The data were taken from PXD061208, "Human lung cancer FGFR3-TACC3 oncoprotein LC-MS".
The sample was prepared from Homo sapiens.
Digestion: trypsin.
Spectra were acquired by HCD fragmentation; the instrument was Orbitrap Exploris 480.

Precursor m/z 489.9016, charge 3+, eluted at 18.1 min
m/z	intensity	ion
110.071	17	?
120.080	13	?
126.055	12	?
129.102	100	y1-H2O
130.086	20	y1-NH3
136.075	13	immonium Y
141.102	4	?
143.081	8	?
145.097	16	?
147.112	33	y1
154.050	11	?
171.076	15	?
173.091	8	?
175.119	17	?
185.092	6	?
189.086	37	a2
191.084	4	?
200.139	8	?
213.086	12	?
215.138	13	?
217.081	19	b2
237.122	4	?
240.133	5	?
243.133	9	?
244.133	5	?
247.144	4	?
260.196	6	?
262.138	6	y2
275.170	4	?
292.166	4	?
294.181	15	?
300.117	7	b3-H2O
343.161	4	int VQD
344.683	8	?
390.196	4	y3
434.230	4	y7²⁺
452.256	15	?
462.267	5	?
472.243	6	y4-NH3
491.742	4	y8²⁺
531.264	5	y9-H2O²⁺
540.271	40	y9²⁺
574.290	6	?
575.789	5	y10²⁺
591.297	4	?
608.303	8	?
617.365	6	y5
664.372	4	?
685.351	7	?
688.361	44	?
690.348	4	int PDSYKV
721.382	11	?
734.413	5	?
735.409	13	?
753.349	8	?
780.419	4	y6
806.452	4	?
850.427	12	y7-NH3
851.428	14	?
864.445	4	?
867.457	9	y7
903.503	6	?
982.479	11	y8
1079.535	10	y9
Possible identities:
1) SETAPDSYKVQDK, 0.99
Modified residues: none
Molecular formula: C62H98N16O25
Calculated monoisotopic mass: 1466.6889 Da
Bonds covered: 10 of 12
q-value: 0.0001
Organism: Homo sapiens
Observed mass: 1466.683 Da
Stretches of unproven order: S1-E2, K9-V10